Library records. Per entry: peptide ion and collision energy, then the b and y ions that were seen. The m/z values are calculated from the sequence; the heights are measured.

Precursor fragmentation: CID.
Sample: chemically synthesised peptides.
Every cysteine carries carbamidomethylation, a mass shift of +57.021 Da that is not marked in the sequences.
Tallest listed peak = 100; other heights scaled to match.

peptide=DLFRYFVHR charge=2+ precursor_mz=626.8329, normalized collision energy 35
175.119 2 y1
229.118 1 b2
312.178 5 y2
348.179 1 b5^2
361.193 1 y5^2
376.187 13 b3
411.246 4 y3
439.243 3 y6^2
471.248 1 b7^2
512.777 7 y7^2
532.288 9 b4
539.777 10 b8^2
558.315 9 y4
569.319 100 y8^2
695.351 2 b5
721.378 11 y5
842.420 3 b6
877.479 1 y6
941.488 8 b7
1024.547 1 y7
1078.547 19 b8

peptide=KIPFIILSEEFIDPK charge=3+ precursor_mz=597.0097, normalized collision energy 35
170.123 1 b3^2
180.100 1 y3^2
242.186 1 b2
244.166 34 y2
300.199 3 b5^2
310.176 1 y5^2
339.239 1 b3
356.741 3 b6^2
359.193 50 y3
374.697 1 y6^2
413.283 13 b7^2
439.219 3 y7^2
456.799 9 b8^2
472.277 9 y4
482.735 10 y8^2
486.307 2 b4
521.321 5 b9^2
539.277 11 y9^2
585.842 14 b10^2
599.392 1 b5
619.345 12 y5
652.361 3 y11^2
659.376 29 b11^2
712.476 15 b6
715.918 100 b12^2
748.388 12 y6
773.432 61 b13^2
774.421 26 y13^2
821.958 4 b14^2
825.560 7 b7
877.430 7 y7
912.592 1 b8
964.462 12 y8
1041.634 1 b9
1077.546 2 y9
1170.677 1 b10
1190.630 2 y10
1303.714 4 y11
1317.745 2 b11

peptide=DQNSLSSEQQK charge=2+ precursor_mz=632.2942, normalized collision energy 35
244.093 18 b2
275.171 3 y2
310.156 1 y5^2
358.136 9 b3
403.230 9 y3
410.214 1 y7^2
445.168 14 b4
510.751 4 y9^2
532.273 12 y4
558.252 23 b5
574.781 16 y10^2
619.305 37 y5
645.284 6 b6
706.337 100 y6
732.316 2 b7
819.421 28 y7
861.358 5 b8
906.453 22 y8
989.417 6 b9
1020.496 36 y9
1117.476 10 b10

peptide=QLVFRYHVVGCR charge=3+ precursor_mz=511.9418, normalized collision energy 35
168.078 1 y2^2
175.119 4 y1
242.150 12 b2
246.123 1 y4^2
295.658 8 y5^2
335.150 1 y2
341.218 11 b3
364.187 5 y6^2
392.171 24 y3
404.229 4 b6^2
445.719 7 y7^2
472.759 27 b7^2
488.287 5 b4
491.239 78 y4
522.293 25 b8^2
523.769 13 y8^2
571.827 6 b9^2
590.308 35 y5
597.303 67 y9^2
600.338 2 b10^2
644.388 5 b5
646.838 100 y10^2
680.353 7 b11^2
703.380 15 y11^2
727.367 13 y6
807.451 3 b6
890.430 2 y7
944.510 2 b7
1043.578 1 b8
1142.647 1 b9

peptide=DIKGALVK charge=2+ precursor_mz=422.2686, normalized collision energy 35
147.113 6 y1
229.118 5 b2
243.140 1 b5^2
244.166 1 y5^2
246.181 2 y2
299.682 6 b6^2
308.213 17 y6^2
357.213 1 b3
359.265 1 y3
364.755 100 y7^2
414.235 36 b4
430.302 1 y4
485.272 1 b5
487.324 37 y5
598.356 4 b6
615.419 43 y6
697.424 9 b7
728.503 1 y7